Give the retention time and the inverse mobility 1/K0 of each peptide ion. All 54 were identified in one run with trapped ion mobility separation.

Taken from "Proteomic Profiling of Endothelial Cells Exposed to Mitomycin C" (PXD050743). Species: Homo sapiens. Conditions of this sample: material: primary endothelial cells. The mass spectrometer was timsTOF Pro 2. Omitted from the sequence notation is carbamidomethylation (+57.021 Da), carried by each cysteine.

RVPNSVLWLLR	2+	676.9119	48.3	0.992
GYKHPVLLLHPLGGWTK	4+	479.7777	33.1	0.864
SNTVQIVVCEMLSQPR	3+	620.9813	55.7	0.866
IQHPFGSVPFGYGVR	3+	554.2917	36.1	0.807
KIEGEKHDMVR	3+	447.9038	6.2	0.784
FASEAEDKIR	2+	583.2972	10.2	0.942
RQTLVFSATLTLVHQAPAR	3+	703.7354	40.1	1.024
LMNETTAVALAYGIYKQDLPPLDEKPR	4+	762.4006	55.0	1.015
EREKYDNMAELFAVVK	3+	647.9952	42.8	0.878
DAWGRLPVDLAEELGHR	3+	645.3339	51.0	0.905
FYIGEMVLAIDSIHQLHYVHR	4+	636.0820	56.9	0.894
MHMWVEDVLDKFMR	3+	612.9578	60.7	0.880
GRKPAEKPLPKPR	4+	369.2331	5.9	0.732
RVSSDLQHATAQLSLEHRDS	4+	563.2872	19.5	0.892
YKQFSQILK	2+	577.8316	19.9	0.929
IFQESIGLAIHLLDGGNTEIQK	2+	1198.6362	59.4	1.385
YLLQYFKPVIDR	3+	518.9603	47.1	0.833
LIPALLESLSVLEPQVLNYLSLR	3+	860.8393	64.3	1.091
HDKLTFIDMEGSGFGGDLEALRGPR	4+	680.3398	47.9	0.999
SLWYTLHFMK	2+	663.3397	45.5	0.986
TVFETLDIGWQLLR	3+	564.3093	62.0	0.854
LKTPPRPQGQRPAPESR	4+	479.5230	7.6	0.846
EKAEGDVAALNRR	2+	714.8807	8.6	1.007
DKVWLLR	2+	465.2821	26.9	0.817
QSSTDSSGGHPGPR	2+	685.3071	5.4	0.976
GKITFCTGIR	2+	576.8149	18.6	0.898
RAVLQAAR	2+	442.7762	7.5	0.824
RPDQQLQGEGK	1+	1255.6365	6.6	1.532
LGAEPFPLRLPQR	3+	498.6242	39.8	0.759
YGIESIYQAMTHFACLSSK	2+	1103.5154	60.9	1.358
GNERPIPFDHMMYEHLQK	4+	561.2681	28.1	0.834
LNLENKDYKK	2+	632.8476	8.3	0.970
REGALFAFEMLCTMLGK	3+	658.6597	62.1	0.940
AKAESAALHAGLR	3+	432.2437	9.5	0.774
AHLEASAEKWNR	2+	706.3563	9.9	0.992
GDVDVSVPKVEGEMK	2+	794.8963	21.5	1.101
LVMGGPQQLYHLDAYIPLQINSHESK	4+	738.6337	54.1	1.001
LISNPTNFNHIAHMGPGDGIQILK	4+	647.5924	43.6	0.934
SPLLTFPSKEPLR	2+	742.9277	34.8	1.053
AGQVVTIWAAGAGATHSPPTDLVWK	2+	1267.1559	50.9	1.434
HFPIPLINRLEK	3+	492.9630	39.4	0.829
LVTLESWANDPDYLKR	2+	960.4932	40.8	1.193
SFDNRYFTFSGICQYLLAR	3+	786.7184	59.1	0.922
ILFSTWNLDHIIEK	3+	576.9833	54.2	0.856
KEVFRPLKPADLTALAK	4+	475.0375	31.9	0.844
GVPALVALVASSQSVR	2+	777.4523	55.5	1.136
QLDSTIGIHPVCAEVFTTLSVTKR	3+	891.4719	49.1	1.145
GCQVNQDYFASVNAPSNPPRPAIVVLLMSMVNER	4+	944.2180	63.3	1.166
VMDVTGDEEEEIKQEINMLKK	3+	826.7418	44.7	1.058
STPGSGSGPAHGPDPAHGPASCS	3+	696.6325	9.1	0.856
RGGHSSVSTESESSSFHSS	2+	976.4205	7.2	1.140
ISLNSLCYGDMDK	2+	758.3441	35.1	1.035
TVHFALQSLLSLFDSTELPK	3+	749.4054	63.3	0.965
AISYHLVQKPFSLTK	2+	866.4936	30.0	1.158